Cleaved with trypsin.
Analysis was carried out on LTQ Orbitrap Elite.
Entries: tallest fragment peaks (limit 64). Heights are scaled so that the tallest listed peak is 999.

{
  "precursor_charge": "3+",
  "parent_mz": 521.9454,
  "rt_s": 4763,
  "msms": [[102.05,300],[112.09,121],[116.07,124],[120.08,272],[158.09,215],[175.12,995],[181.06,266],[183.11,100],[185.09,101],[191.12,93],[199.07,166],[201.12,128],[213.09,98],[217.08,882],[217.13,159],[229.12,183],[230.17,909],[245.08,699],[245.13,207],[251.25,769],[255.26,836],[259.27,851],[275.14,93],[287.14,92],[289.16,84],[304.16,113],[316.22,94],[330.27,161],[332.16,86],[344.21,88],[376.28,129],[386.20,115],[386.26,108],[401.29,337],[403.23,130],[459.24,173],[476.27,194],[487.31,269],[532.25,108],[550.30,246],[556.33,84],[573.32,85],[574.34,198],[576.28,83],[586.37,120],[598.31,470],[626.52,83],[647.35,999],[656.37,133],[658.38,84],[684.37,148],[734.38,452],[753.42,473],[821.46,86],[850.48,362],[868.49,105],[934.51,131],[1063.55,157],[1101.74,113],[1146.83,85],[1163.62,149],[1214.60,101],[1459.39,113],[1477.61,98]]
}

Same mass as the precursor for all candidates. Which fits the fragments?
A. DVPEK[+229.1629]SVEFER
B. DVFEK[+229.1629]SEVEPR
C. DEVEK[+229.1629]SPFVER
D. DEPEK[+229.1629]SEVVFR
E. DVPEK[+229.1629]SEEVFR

C.

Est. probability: 0.99
Fragment matches:
175.12 → y1 +R
304.16 → y2 +E
403.23 → y3 +V
550.30 → y4 +F
647.35 → y5 +P
734.38 → y6 +S
245.08 → b2 +DE
459.24 → b6++
158.09 → y1-NH3
287.14 → y2-NH3
386.20 → y3-NH3
217.08 → a2
332.16 → int. SPF
556.33 → int. EK[+229.1629]S-H2O
574.34 → int. EK[+229.1629]S
586.37 → int. VEK[+229.1629]
102.05 → Imm-E
112.09 → Imm-R-NH3
120.08 → Imm-F
230.17 → tag ion